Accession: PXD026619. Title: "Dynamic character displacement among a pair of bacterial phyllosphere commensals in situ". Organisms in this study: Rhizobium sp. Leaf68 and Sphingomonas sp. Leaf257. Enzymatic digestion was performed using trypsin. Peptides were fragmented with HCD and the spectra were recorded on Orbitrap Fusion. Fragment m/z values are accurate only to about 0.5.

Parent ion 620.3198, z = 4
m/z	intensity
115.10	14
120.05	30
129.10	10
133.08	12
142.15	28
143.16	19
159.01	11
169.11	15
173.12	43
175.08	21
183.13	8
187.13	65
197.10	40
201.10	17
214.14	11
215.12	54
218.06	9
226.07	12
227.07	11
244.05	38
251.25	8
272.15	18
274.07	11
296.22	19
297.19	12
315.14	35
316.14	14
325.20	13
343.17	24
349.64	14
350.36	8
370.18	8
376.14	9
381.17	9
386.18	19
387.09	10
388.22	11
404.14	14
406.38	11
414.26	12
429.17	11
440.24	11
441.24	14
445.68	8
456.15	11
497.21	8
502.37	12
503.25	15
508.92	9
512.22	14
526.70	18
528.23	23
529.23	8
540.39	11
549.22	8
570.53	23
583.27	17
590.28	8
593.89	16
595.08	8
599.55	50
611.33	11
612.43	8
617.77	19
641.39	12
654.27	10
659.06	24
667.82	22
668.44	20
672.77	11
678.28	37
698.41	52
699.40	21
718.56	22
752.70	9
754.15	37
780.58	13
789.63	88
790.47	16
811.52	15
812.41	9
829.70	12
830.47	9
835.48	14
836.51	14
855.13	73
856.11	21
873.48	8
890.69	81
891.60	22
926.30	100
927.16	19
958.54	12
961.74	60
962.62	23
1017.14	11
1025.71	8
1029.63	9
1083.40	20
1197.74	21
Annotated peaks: [(175.08, "y1 +R"), (441.24, "y3 +HE"), (528.23, "y4 +S"), (698.41, "y6 +GL"), (811.52, "y7 +L"), (406.38, "y7++"), (958.54, "y8 +F"), (1029.63, "y9 +A"), (1197.74, "y11 +PA"), (599.55, "y11++"), (667.82, "y12++ +H"), (718.56, "y13++ +T"), (754.15, "y14++ +A"), (789.63, "y15++ +A"), (855.13, "y16++ +M"), (890.69, "y17++ +A"), (926.30, "y18++ +A"), (961.74, "y19++ +A"), (1025.71, "y20++ +Q"), (215.12, "b2 +IT"), (429.17, "b4 +VD"), (197.10, "b2-H2O"), (296.22, "b3-H2O"), (611.33, "b6-NH3"), (187.13, "a2"), (641.39, "y5 or b13++"), (120.05, "F immonium"), (529.23, "y4 isotope"), (812.41, "y7 isotope")]
Proposed peptide: ITVDQAAAMAATHPAAFLGLSHER
Estimated probability: 99%
Molecular formula: C108H172N32O33S
Matched intensity: 48%
Bond coverage: 18 of 23
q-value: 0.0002
Protein: N-acetylglucosamine-6-phosphate deacetylase (nagA, A0ABU5LNJ7)
Position in protein: 323-346
Observed mass: 2477.250 Da
Order not fixed by the main ion series: I1-T2, V3-D4, P14-A15, G19-L20, H22-E23